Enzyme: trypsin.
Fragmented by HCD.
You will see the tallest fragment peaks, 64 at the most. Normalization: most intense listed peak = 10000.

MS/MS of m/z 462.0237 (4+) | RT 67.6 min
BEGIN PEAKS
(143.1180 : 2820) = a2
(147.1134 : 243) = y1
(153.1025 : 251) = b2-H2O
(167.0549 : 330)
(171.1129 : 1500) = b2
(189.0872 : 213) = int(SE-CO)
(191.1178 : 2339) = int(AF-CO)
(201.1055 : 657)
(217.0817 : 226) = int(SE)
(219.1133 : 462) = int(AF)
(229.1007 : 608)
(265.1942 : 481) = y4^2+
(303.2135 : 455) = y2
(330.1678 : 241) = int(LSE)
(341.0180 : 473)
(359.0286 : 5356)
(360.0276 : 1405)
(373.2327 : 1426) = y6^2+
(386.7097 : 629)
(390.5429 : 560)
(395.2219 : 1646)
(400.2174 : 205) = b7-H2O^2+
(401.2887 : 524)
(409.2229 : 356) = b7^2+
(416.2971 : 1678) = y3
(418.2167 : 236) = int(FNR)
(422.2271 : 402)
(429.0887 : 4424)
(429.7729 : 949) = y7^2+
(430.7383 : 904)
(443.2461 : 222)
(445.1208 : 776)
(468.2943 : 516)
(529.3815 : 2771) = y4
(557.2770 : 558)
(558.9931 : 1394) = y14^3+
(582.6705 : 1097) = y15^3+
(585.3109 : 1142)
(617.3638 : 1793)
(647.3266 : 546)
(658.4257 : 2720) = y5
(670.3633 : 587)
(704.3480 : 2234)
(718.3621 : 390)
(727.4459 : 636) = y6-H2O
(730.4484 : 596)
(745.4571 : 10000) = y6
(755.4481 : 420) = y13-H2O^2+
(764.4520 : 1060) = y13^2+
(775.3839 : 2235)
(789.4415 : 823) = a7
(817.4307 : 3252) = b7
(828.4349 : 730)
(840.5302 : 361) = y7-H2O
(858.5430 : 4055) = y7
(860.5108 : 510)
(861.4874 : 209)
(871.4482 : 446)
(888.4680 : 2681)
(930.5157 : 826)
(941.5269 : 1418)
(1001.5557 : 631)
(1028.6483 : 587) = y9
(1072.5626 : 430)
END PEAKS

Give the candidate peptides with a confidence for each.
VAFNRTQGLLSEILRK
Confidence: 99%